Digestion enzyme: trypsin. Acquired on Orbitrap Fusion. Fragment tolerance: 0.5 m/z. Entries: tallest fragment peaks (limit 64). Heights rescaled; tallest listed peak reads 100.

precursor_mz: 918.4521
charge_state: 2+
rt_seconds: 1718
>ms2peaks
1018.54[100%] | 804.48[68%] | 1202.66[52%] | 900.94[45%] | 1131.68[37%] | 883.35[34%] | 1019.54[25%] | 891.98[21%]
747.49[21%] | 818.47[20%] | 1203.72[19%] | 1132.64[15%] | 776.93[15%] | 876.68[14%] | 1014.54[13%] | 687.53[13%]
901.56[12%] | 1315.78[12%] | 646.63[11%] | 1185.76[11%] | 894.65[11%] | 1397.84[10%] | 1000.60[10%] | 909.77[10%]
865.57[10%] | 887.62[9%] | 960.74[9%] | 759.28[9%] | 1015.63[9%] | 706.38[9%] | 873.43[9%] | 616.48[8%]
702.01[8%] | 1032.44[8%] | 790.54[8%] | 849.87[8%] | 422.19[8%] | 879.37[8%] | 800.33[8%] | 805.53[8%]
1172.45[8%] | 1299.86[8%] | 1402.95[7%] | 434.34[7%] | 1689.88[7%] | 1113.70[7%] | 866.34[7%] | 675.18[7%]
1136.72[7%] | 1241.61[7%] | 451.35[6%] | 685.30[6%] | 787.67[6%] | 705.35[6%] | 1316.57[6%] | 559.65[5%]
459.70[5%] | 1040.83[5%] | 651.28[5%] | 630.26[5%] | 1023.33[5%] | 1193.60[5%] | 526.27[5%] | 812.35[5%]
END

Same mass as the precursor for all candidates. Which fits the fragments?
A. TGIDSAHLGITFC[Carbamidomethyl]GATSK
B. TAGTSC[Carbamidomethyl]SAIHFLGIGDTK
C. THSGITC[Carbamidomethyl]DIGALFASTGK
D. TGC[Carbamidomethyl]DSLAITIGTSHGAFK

Final answer: D, TGC[Carbamidomethyl]DSLAITIGTSHGAFK. Compare the matched b and y ions: 3 for A, 3 for B, 3 for C and 18 for D.

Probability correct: 99%
Annotation: 422.19 y4; 434.34 b4; 702.01 y14++; 705.35 b7; 747.49 y7; 790.54 a8; 800.33 b8-H2O; 804.48 y8; 805.53 y8 13C; 818.47 b8; 901.56 b9-H2O; 909.77 parent-H2O++; 1000.60 y10-H2O; 1014.54 b10-H2O; 1015.63 b10-H2O 13C; 1018.54 y10; 1019.54 y10 13C; 1032.44 b10; 1113.70 y11-H2O; 1131.68 y11; 1132.64 y11 13C; 1185.76 y12-NH3; 1202.66 y12; 1203.72 y12 13C; 1315.78 y13; 1402.95 y14; 1689.88 b17